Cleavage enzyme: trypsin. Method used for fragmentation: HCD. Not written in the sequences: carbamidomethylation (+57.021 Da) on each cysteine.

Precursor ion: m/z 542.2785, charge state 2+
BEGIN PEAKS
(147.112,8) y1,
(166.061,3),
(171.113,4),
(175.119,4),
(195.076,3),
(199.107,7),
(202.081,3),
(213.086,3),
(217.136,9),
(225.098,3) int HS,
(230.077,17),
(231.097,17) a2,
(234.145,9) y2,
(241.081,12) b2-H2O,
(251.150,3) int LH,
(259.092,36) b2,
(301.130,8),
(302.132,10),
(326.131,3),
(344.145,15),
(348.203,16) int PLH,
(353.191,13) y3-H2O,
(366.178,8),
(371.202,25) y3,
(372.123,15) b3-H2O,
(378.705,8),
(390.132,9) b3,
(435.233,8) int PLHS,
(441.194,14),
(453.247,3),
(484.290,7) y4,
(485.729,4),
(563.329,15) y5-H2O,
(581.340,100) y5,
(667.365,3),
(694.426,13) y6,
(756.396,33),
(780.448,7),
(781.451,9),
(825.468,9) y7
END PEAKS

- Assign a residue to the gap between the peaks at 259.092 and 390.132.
  The two peaks differ by 131.040; this matches methionine (M), residue mass 131.040.

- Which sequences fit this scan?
  1. EEMIPLHSK | 0.99

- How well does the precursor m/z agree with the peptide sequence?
  theoretical_mz=542.2788; error=-0.5 ppm.

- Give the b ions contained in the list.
  b2 and b3.